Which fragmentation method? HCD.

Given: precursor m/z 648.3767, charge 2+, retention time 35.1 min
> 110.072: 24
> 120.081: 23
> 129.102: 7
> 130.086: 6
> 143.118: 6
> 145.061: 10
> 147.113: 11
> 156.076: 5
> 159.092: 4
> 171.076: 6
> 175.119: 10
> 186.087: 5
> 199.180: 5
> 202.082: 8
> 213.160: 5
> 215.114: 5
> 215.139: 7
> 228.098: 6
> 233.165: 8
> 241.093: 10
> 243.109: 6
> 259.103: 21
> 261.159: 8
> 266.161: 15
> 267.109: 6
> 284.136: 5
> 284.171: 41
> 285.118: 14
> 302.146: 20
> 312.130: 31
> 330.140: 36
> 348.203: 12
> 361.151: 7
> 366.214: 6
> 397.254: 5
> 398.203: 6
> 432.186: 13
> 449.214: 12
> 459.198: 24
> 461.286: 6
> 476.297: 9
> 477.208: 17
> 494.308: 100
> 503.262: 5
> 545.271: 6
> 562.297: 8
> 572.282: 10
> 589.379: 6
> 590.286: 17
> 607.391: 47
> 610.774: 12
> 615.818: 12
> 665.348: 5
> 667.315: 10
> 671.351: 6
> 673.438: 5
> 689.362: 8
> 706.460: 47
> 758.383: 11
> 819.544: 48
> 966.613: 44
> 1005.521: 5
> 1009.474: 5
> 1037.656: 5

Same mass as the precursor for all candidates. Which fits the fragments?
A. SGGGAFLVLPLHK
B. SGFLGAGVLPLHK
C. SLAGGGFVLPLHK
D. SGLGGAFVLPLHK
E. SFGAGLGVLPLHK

(A)
How many b and y ions match? 15 for A, 9 for B, 8 for C, 9 for D and 8 for E.

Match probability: 99%
Annotated peaks:
110.072: immonium H
120.081: immonium F
129.102: y1-H2O
130.086: y1-NH3
145.061: b2
147.113: y1
186.087: internal GGA
202.082: b3
213.160: internal LV
233.165: internal FL-CO
241.093: b4-H2O
243.109: internal GGGA
259.103: b4
261.159: internal FL
266.161: y2-H2O
284.171: y2
302.146: a5
312.130: b5-H2O
330.140: b5
348.203: internal PLH
397.254: y3
449.214: a6
459.198: b6-H2O
461.286: internal LPLH
476.297: y4-H2O
477.208: b6
494.308: y4
572.282: b7-H2O
607.391: y5
671.351: b8-H2O
689.362: b8
706.460: y6
819.544: y7
966.613: y8
1037.656: y9